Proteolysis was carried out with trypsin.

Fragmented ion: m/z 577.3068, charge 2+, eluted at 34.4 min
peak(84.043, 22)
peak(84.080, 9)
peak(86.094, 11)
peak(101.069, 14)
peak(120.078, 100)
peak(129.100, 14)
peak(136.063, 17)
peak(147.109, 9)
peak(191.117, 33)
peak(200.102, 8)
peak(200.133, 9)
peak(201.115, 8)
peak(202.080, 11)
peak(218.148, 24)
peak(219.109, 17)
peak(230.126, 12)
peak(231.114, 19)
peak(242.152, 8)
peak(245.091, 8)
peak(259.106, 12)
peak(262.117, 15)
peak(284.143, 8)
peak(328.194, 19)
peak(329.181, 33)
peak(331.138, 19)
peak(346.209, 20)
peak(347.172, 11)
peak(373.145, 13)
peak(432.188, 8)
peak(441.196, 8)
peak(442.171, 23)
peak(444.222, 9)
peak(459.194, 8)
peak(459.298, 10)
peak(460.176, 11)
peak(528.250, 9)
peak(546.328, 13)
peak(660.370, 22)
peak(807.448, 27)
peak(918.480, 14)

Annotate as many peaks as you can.
120.078 immonium F | 191.117 a2 | 329.181 y3-NH3 | 807.448 y7 | 218.148 y2 | 84.043 immonium Q-NH3 | 660.370 y6 | 346.209 y3 | 328.194 y3-H2O | 219.109 b2 | 262.117 int(FN) | 101.069 immonium Q | 129.100 y1-H2O | 918.480 b8-H2O | 546.328 y5 | 347.172 b3 | 86.094 immonium L/I | 202.080 int(NS) | 459.298 y4 | 84.080 immonium K-NH3 | 147.109 y1 | 242.152 int(LQ) | 200.102 int(AQ)

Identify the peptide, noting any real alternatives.
1. FAQFNSLQAK [very high, 99%]

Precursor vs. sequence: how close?
The calculated m/z is 577.3037, so the error is +5.4 ppm.

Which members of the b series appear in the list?
b2 and b3.

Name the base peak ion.
The peak at m/z 120.078 belongs to immonium F, i.e. the immonium ion of phenylalanine.